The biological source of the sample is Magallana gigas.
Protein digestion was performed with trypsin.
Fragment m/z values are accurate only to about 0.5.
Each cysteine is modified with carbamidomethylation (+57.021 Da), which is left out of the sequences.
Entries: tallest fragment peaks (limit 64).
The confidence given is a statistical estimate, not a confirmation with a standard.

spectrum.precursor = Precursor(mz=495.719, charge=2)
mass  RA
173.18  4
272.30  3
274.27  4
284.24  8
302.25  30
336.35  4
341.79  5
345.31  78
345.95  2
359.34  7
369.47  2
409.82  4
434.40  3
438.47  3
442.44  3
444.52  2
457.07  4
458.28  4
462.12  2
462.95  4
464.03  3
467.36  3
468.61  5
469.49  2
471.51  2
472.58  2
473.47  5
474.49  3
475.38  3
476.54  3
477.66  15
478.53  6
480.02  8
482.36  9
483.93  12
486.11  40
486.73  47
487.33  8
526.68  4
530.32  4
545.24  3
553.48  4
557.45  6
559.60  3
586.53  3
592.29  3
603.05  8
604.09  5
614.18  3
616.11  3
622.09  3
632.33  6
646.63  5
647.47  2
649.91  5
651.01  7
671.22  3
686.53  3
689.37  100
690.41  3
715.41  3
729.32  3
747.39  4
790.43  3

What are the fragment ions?
b2	173.18
b3-H2O	284.24
b3	302.25
y6++	345.31
y3	434.40
p-H2O++	486.73
b6	557.45
y6	689.37
y6 iso1	690.41

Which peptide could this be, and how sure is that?
DGEPGTCVR
Match confidence: confident, 99%